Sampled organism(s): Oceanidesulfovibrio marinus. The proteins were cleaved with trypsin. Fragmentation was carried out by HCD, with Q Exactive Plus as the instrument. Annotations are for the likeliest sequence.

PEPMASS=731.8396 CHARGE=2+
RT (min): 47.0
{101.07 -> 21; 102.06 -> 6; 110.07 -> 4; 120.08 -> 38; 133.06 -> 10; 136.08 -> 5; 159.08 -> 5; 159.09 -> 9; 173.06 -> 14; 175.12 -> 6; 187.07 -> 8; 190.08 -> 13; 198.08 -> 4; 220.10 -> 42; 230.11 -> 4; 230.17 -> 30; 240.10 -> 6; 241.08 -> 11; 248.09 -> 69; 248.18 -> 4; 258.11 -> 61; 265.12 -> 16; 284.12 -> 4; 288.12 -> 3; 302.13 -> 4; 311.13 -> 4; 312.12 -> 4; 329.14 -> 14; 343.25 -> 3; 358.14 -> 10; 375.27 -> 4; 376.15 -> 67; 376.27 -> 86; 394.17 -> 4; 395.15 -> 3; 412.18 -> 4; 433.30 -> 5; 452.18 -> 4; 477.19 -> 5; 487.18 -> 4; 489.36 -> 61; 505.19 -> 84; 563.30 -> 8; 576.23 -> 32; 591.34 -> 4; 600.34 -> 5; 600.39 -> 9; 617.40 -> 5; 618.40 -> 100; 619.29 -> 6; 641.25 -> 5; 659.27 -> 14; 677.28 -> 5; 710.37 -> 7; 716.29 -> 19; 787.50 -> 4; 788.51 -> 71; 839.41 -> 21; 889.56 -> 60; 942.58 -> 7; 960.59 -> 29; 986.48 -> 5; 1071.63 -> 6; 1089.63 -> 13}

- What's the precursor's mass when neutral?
  (m/z − 1.00728) × 2 = 1461.665 Da.

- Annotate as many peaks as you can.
  376.15 is y4 | 120.08 is imm. F | 230.17 is cleaved tag | 839.41 is b5 | 173.06 is y2-NH3 | 190.08 is y2 | 358.14 is y4-H2O | 133.06 is y1 | 563.30 is b3 | 710.37 is b4 | 102.06 is imm. E | 986.48 is b6 | 477.19 is y5

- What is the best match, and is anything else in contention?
  (+229.16)-GFEFEFTGEGN
Chance of being right: 99%
Alternatives: none found

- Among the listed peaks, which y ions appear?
  y1, y2, y4 and y5.

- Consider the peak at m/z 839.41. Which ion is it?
  The peak at m/z 839.41 is the ion b5, which here means the first 5 residues (GFEFE), charge 1+.